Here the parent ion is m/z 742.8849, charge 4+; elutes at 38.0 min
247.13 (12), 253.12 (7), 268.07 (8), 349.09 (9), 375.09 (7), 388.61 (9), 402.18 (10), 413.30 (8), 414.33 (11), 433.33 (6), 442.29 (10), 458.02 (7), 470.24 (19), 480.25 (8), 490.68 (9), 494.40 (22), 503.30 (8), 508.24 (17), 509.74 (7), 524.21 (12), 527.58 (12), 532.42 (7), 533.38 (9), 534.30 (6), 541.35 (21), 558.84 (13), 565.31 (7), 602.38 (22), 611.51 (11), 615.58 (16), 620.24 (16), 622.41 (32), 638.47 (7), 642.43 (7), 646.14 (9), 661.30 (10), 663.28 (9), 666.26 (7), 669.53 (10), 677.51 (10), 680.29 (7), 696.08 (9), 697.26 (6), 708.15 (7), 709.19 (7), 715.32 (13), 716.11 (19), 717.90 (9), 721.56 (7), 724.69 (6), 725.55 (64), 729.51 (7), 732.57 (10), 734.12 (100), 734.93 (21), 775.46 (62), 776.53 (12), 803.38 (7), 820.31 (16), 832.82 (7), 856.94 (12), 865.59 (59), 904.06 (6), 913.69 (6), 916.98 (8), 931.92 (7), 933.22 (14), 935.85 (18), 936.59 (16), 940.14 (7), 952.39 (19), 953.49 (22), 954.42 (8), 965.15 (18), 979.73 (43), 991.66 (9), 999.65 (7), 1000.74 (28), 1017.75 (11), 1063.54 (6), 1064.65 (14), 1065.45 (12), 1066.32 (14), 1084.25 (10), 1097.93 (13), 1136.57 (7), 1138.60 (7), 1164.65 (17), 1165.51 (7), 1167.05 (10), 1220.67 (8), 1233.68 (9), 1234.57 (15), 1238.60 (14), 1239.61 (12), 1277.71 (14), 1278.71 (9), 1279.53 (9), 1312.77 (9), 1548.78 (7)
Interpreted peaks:
y5+	666.26
y6+	803.38
y8+	1063.54
y8++	532.42
y9+	1164.65
y10+	1277.71
y11++	696.08
y14++	856.94
y19++	1097.93
b4+	442.29
b5+	541.35
b6+	638.47
b7+	775.46
b7++	388.61
b14++	721.56
b18++	953.49
a4+	414.33
b7+ M+1	776.53
y9+ M+1	1165.51
y10+ M+1	1278.71
Peptide matches:
1) RGVEVPHPLISANAHIITPYHQTM(+15.99)DR, 99%
Molecular formula: C130H206N40O38S
Theoretical neutral mass: 2967.5137 Da
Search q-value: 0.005
Protein: Adenylosuccinate synthetase (purA, U1FC49)
Organism: Cutibacterium granulosum

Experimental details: In terms of species, the sample is from Cutibacterium granulosum DSM 20700. Protease used: trypsin. MS/MS on Orbitrap Fusion Lumos, fragmentation by CID. MS2 resolution: low (0.5 m/z tolerance).